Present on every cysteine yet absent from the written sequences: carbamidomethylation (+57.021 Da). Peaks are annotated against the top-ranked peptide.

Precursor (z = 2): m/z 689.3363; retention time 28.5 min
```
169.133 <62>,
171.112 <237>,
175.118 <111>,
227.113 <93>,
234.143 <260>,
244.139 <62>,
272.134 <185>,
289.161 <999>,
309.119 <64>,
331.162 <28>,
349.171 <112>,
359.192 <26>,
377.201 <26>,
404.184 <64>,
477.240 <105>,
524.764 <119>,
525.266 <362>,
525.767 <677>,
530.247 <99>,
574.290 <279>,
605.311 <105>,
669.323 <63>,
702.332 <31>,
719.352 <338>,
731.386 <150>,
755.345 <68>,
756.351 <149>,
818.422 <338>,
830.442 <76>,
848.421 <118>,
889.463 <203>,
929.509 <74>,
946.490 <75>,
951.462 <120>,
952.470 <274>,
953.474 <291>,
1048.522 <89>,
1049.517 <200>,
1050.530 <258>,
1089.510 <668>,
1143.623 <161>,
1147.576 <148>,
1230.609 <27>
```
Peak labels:
* 289.161 = y2
* 1089.510 = b9
* 272.134 = y2-NH3
* 848.421 = y7
* 175.118 = y1
* 530.247 = b4
* 404.184 = y3
Candidate peptides:
1. VCNRPAYLDNR (0.70)
Neutral mass: 1376.658 Da

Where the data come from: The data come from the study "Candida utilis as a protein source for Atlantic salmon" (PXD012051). The sample originates from Salmo salar. Sample conditions: material: blood plasma. The proteins were cleaved with trypsin. Instrument | Q Exactive.